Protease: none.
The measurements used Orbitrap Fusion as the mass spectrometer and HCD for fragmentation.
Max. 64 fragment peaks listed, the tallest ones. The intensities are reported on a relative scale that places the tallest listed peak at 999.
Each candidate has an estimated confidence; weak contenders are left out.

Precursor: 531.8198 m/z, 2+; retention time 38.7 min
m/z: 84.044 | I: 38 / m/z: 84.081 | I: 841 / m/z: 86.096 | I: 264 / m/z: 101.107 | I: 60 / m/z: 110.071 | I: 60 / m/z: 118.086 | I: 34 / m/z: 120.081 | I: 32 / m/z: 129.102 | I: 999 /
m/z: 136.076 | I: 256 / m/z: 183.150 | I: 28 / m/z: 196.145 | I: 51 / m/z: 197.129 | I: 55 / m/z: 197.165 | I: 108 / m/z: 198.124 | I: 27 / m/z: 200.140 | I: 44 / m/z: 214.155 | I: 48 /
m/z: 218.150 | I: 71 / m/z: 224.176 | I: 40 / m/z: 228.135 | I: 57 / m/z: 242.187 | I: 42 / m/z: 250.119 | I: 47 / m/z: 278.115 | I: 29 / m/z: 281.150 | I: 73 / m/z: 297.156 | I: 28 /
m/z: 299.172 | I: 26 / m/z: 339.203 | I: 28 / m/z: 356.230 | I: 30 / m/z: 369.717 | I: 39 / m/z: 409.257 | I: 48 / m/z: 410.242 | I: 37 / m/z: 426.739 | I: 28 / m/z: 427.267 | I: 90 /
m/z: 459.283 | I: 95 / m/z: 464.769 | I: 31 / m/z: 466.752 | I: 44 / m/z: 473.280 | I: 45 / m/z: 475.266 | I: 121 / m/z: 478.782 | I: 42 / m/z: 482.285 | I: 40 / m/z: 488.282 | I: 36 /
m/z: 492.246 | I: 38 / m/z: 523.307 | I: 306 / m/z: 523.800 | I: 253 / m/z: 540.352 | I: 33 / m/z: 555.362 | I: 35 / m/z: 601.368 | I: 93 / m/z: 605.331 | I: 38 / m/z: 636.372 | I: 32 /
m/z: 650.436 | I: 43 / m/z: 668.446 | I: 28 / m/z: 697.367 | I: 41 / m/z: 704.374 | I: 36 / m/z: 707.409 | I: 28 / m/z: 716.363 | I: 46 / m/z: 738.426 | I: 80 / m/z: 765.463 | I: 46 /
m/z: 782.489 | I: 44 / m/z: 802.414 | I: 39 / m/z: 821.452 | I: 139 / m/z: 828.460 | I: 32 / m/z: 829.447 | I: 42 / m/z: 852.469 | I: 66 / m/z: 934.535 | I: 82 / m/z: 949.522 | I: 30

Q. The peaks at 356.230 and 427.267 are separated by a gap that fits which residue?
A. For a gap of 71.037, the match is alanine (A), with residue mass 71.037.

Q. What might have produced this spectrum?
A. KINAKLNYV - 0.99

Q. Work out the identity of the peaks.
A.
84.08,immonium K-NH3
86.10,immonium L/I
101.11,a1+
118.09,y1+
136.08,immonium Y
224.18,b2-H2O+
242.19,b2+
281.15,y2+
299.17,INA internal
339.20,b3-NH3+
356.23,b3+
409.26,b4-H2O+
410.24,b4-NH3+
427.27,b4+
464.77,b8-NH3++
473.28,b8++
523.31,parent-NH3++
555.36,b5+
636.37,y5+
650.44,b6-H2O+
668.45,b6+
707.41,y6+
765.46,b7-NH3+
782.49,b7+
821.45,y7+
934.54,y8+

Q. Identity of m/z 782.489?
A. Peak m/z 782.489 -> b7+: the first 7 residues (KINAKLN), charge 1+.

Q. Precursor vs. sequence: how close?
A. Expected m/z 531.8189; deviation +1.6 ppm.